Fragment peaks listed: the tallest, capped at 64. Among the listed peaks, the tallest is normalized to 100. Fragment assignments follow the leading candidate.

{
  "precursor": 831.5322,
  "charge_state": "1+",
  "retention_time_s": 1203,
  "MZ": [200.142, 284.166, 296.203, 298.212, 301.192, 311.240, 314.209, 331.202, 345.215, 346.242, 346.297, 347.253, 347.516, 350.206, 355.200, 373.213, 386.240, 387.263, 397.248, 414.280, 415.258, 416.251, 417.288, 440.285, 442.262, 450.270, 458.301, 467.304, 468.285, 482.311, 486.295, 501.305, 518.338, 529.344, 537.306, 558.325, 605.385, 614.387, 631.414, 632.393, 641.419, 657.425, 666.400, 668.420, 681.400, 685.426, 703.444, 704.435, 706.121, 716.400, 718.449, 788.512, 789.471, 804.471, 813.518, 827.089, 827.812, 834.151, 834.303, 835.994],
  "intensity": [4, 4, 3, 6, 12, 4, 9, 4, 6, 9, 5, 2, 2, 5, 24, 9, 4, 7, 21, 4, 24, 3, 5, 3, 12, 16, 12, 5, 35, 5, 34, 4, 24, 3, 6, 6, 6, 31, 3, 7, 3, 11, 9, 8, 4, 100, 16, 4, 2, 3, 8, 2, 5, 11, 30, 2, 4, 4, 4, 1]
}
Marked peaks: 346.242 y(3) +KAK, 417.288 y(4) +A, 518.338 y(5) +T, 631.414 y(6) +I, 718.449 y(7) +S, 314.209 b(3) +LSI, 415.258 b(4) +T, 486.295 b(5) +A, 614.387 b(6) +K, 685.426 b(7) +A, 200.142 y(2)-H2O, 501.305 y(5)-NH3, 397.248 b(4)-H2O, 468.285 b(5)-H2O, 387.263 a(4), 458.301 a(5), 657.425 a(7), 813.518 p-H2O, 301.192 int TAK, 373.213 int SITA, 414.280 int ITAK
Best candidate: LSITAKAK
Posterior probability: 0.99
PTMs: none
Backbone bonds with an ion: 7 of 7
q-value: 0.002
Source protein: 26S proteasome non-ATPase regulatory subunit 1 (PSMD1, Q99460)
Residues: 833-840
Species: Homo sapiens

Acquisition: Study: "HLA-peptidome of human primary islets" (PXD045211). Sample: Homo sapiens. Experimental condition: material: pancreatic islets; clinical group: non-diabetic donor; treatment: none (untreated); extract: HLA class I-bound peptides (W6/32 immunoprecipitation). The peptides went into the measurement without being digested by a protease. Recorded on timsTOF SCP.